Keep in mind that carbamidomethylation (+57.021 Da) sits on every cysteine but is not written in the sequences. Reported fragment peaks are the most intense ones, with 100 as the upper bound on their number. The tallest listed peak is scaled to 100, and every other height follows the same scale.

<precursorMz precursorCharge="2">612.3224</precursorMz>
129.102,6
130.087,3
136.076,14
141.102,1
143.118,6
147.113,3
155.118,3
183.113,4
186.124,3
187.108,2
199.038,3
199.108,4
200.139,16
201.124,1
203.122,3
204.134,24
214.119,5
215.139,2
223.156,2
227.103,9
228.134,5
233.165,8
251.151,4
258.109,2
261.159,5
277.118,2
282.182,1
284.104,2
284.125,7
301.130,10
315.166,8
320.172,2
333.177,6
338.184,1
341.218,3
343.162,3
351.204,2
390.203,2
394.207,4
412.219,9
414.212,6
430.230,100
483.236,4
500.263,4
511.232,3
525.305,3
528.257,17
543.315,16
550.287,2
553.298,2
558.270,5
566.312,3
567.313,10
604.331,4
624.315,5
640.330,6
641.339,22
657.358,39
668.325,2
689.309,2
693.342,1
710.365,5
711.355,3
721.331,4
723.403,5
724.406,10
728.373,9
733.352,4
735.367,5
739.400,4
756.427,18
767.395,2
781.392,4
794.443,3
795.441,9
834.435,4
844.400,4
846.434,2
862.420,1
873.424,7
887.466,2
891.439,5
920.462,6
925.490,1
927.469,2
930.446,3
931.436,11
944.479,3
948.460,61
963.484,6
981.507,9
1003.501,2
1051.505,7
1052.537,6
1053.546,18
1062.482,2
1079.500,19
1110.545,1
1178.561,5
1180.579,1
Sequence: IFEVMTEINK, probability 0.90
Modified residues: none | Elemental formula: C55H90N12O17S | Error: +2.8 ppm | Bond coverage: 7 of 9 | Measured neutral mass: 1222.630 Da | Order taken from the database: T6-I8
Fragment assignments:
| m/z | ion |
|---|---|
| 233.17 | a2 |
| 963.48 | b8 |
| 129.10 | y1-H2O |
| 261.16 | b2 |
| 735.37 | y6 |
| 834.44 | y7 |
| 604.33 | y5 |
| 130.09 | y1-NH3 |
| 147.11 | y1 |
| 390.20 | b3 |
| 1110.55 | y9 |
Likely interfering peptide: NLYHLSYGMVNLPEGK/3 at m/z 612.31, with y2 204.13, b2 228.13, y3 333.18, y4 430.23, b4 528.26, y5 543.32, b5 641.34, y6 657.36, b6 728.37, y7 756.43, y8 887.47, b7 891.44, y9 944.48, b8 948.46, b9 1079.50, b10 1178.56

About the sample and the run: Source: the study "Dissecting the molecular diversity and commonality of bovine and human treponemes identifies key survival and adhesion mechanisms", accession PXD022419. The sample: organism: Treponema phagedenis; material: cell pellet. Proteins were cut into peptides with trypsin. The experiment used Q Exactive as its mass spectrometer.